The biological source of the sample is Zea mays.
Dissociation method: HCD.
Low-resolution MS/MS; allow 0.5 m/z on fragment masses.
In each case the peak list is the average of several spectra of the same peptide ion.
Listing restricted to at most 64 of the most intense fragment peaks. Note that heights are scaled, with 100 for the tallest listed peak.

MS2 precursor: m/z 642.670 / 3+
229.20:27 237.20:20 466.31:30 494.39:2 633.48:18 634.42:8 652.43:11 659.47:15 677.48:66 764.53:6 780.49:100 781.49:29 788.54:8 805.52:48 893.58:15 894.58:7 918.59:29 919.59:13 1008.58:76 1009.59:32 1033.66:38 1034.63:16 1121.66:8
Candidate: HVAETLEIDLEPLYQR (prob. 0.90)
Modified residues: none
Chemical formula: C86H136N22O28
Theoretical neutral mass: 1924.9894 Da
Cleavages seen: 6 of 15
Order not fixed by the main ion series: H1-V2, A3-E7, E11-L13, Y14-R16
What each peak is: 237.20 b2+ | 466.31 y3+ | 633.48 b6-H2O+ | 634.42 b6-H2O+ iso1 | 659.47 y5-NH3+ | 780.49 b7+ | 781.49 b7+ iso1 | 788.54 y6-NH3+ | 805.52 y6+ | 893.58 b8+ | 894.58 b8+ iso1 | 918.59 y7+ | 919.59 y7+ iso1 | 1008.58 b9+ | 1009.59 b9+ iso1 | 1033.66 y8+ | 1034.63 y8+ iso1 | 1121.66 b10+